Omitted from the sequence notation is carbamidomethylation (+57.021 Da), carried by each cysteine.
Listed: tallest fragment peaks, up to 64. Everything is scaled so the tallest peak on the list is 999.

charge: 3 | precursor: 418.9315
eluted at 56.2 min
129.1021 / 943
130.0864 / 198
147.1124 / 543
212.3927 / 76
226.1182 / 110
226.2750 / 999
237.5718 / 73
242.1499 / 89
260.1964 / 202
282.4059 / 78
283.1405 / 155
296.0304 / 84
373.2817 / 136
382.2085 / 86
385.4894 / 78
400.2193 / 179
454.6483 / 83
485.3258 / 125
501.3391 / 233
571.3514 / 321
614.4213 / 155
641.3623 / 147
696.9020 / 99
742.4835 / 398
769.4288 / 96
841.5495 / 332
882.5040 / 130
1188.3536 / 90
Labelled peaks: 147.11 [y1 +K], 260.20 [y2 +I], 373.28 [y3 +I], 501.34 [y4 +Q], 614.42 [y5 +I], 742.48 [y6 +Q], 841.55 [y7 +V], 485.33 [y8++ +K], 571.35 [y10++ +GD], 641.36 [b6], 882.50 [b8 +IQ], 129.10 [y1-H2O], 130.09 [y1-NH3], 242.15 [QI internal], 400.22 [GDKV internal]
Proposed peptide: LGDKVQIQIIK
Chance of being right: 99%
Modifications: none
Theoretical neutral mass: 1253.7707 Da

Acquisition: Species in the dataset: Synechocystis sp. PCC 6803 and Chlamydomonas reinhardtii. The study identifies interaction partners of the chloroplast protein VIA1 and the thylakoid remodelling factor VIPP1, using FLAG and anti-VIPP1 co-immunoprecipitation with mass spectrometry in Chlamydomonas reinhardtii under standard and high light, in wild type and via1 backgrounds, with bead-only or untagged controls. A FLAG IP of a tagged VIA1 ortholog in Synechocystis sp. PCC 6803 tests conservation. Experimental condition: extract: co-immunoprecipitation eluate, in-gel trypsin digest. Digest: trypsin. Fragment ions were generated by HCD.